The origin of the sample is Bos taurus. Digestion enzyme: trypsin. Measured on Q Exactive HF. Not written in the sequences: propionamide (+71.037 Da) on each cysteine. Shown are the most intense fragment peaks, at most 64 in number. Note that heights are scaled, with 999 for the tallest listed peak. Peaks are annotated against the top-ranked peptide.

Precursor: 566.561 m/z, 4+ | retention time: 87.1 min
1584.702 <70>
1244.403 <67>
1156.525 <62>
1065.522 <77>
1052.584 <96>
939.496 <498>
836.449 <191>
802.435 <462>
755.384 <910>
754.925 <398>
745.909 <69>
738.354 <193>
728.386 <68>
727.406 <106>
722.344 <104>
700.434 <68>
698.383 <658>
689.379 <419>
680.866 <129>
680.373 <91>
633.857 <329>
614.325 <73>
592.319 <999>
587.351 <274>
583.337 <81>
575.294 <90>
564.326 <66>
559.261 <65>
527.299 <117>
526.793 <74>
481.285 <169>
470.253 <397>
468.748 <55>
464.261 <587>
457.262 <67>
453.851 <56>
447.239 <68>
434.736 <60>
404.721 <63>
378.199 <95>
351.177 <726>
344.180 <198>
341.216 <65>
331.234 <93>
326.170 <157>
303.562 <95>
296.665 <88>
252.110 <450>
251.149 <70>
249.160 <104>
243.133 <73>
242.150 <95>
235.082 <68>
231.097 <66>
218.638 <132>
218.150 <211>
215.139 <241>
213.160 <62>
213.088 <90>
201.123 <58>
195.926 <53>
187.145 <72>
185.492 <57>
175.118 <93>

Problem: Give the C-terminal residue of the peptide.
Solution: K = lysine.

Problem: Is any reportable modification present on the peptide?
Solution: No, none.

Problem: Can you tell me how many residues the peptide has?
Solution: It contains 19 residues.

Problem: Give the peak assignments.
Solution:
- 218.15: y(2) +AK
- 331.23: y(3) +L
- 587.35: y(5) +QQ
- 802.44: y(7) +SQ
- 939.50: y(8) +H
- 470.25: y(8)^2
- 1052.58: y(9) +L
- 526.79: y(9)^2
- 583.34: y(10)^2 +L
- 633.86: y(11)^2 +T
- 698.38: y(12)^2 +E
- 754.93: y(13)^2 +L
- 836.45: y(14)^2 +Y
- 252.11: b(2) +NH
- 351.18: b(3) +V
- 464.26: b(4) +I
- 592.32: b(5) +Q
- 296.67: b(5)^2
- 755.38: b(6) +Y
- 378.20: b(6)^2
- 434.74: b(7)^2 +L
- 201.12: y(2)-NH3
- 689.38: y(12)-H2O^2
- 235.08: b(2)-NH3
- 447.24: b(4)-NH3
- 575.29: b(5)-NH3
- 738.35: b(6)-NH3
- 564.33: a(5)
- 187.15: internal TL-CO
- 213.09: internal ET-H2O
- 213.16: internal VI
- 215.14: internal TL
- 231.10: internal ET
- 242.15: internal IQ
- 243.13: internal LE
- 251.15: internal LH
- 326.17: internal LET-H2O
- 341.22: internal VIQ
- 344.18: internal LET
- 457.26: internal LETL

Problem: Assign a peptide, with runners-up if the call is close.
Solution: NHVIQYLETLLHSQQQLAK
Match probability: 0.99